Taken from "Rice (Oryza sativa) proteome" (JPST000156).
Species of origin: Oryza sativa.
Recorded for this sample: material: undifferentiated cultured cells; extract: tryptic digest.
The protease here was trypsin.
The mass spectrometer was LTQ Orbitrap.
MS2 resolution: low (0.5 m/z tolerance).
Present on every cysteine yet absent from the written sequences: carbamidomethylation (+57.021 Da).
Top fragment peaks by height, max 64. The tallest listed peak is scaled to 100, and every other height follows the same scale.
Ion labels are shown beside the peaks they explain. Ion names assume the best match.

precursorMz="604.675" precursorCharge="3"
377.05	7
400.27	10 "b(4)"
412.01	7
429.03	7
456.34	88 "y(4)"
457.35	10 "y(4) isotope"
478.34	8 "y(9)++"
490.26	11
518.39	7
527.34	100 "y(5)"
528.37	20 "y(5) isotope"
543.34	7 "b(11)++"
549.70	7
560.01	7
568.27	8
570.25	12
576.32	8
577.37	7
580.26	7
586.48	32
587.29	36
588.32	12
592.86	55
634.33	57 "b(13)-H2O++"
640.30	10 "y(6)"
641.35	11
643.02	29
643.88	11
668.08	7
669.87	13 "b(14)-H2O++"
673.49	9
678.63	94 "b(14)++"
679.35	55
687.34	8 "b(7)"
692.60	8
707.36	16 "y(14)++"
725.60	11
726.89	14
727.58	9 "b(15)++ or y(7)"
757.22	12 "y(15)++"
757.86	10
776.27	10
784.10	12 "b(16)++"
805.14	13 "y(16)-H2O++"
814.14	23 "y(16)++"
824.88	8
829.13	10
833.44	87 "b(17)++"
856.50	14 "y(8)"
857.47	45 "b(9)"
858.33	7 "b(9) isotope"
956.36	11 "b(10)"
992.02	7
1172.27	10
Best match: GQLTSEAGIVESLAPLVK
Conf.: near certain
Other candidates: none
PTMs: none | Chemical formula: C80H138N20O27 | Intensity explained: 61% | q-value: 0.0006 | Protein match: Protein disulfide isomerase-like 2-1 (PDIL2-1, Q75M08) | Protein positions: 264-281 | Protein's organism: Oryza sativa | Stretches of unproven order: G1-Q2, S5-A7, G8-I9, P15-L16